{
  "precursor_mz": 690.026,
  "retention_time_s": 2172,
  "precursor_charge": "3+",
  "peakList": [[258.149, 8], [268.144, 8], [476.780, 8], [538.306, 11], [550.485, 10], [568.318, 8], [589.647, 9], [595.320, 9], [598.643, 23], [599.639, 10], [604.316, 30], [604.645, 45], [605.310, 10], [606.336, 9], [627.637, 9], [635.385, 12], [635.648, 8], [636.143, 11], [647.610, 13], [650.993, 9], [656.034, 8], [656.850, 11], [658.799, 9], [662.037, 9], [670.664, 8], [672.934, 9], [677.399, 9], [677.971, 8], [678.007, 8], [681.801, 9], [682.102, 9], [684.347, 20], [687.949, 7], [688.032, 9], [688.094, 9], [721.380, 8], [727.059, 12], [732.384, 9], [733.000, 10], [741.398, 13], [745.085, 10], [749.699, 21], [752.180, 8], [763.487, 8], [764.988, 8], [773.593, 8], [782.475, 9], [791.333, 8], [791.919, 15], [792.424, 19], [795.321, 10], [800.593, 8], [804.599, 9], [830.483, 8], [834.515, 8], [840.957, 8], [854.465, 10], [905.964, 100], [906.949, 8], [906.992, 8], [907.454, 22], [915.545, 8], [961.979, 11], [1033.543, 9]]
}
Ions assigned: {"635.385": "y5", "763.487": "y6 +K", "834.515": "y7 +A", "741.398": "y13^2", "791.919": "y14^2 +T", "905.964": "y16^2 +PM", "604.316": "y16^3", "258.149": "b2 +KE", "538.306": "y9-H2O^2", "732.384": "y13-H2O^2", "961.979": "y17-NH3^2", "684.347": "precursor-NH3^3", "604.645": "y16^3+i", "792.424": "y14^2+i"}
Peptide: KEPMTVSSDQMAKLRSLF
Estimated confidence: 90%
Monoisotopic mass: 2067.0493 Da; Matched intensity: 39%; Organism: Mus musculus; Precursor neutral mass: 2067.056 Da

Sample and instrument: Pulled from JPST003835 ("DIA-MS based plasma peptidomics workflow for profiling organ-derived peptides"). Origin (species): Mus musculus. Recorded for this sample: material: liver; extract: endogenous peptide extract. The spectra come from peptides that were not subjected to protease digestion. Instrument used: timsTOF HT.